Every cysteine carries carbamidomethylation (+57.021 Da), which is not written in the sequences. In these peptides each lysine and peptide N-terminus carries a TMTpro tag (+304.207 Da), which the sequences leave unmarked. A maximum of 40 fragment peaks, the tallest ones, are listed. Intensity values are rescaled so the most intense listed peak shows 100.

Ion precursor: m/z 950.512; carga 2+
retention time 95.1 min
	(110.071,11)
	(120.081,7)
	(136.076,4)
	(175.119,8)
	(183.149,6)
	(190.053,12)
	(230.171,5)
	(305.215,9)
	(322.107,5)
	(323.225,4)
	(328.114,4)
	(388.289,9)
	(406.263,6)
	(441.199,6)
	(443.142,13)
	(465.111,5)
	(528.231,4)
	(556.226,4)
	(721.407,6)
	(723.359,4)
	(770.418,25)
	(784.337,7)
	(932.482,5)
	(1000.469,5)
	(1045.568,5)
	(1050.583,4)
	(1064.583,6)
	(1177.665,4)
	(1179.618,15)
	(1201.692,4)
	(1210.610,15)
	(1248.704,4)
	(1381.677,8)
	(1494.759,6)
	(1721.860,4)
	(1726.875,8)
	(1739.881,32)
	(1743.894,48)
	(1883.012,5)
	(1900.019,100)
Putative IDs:
1. TISDETLIAYWQR, 0.99
Elemental formula: C80[13C]7H135N19[15N]2O26 | Monoisotopic mass: 1899.0063 Da | Share of listed intensity explained: 42% | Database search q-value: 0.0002 | Source protein: Dedicator of cytokinesis 10 (Dock10, A0ABK0KZN9) | Location: 1360-1372 | Organism: Rattus norvegicus | Precursor neutral mass: 1899.009 Da | Stretches of unproven order: S3-D4, T6-L7, Y10-Q12
Annotation:
- immonium Y, 136.076
- y1, 175.119
- tag ion, 305.215
- b1, 406.263
- b4, 721.407
- y5, 723.359
- y8, 1050.583
- b7, 1064.583
- b8, 1177.665
- y9, 1179.618
- b9, 1248.704
- y11, 1381.677
- y12, 1494.759
- parent, 1900.019

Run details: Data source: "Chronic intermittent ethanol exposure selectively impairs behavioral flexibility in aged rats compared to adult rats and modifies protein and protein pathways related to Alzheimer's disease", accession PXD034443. Source organism: Rattus norvegicus. Recorded for this sample: material: hippocampus; time: young adult (8 weeks old at start); tmt mix: ethanol gavage and water gavage rats; fraction: 3. Digestion enzyme: trypsin. For these measurements the instrument was Q Exactive HF.